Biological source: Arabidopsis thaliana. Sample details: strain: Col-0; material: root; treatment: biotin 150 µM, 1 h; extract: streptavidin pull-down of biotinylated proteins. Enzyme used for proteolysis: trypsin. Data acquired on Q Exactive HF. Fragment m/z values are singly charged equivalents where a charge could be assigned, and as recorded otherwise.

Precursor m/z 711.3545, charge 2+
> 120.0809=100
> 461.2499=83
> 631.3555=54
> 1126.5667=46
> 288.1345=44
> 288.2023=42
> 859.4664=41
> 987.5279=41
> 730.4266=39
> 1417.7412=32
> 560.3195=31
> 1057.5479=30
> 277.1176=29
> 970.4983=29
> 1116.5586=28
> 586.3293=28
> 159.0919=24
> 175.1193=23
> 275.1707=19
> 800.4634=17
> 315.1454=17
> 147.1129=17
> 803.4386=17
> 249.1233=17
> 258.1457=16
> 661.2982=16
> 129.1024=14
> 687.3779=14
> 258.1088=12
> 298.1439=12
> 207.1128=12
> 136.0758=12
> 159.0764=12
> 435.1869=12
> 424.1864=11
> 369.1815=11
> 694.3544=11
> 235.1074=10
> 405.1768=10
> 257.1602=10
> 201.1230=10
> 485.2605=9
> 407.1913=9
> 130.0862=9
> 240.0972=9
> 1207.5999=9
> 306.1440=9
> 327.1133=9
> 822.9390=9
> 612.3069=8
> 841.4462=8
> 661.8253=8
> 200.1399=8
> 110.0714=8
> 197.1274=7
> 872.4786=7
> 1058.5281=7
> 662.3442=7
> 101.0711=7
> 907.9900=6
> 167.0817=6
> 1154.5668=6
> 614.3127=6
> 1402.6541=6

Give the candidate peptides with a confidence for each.
ASFEQEVAVWQK, 0.99

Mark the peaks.
101.0711 imm(Q)
120.0809 imm(F)
129.1024 y1-H2O
130.0862 y1-NH3
147.1129 y1
159.0764 b2
159.0919 imm(W)
207.1128 internal SF-CO
235.1074 internal SF
240.0972 internal EQ-H2O
249.1233 internal FE-CO
257.1602 y2-H2O
258.1088 internal EQ
258.1457 y2-NH3
275.1707 y2
277.1176 internal FE
288.1345 b3-H2O
306.1440 b3
315.1454 internal WQ
405.1768 internal FEQ
407.1913 a4
435.1869 b4
461.2499 y3
485.2605 y8-H2O^2+
560.3195 y4
631.3555 y5
730.4266 y6
859.4664 y7
970.4983 y8-NH3
987.5279 y8
1116.5586 y9

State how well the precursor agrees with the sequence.
The m/z calculates to 711.3566, so the error is -3.0 ppm.

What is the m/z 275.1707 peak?
m/z 275.1707 = y2; the last 2 residues (QK), charge 1+.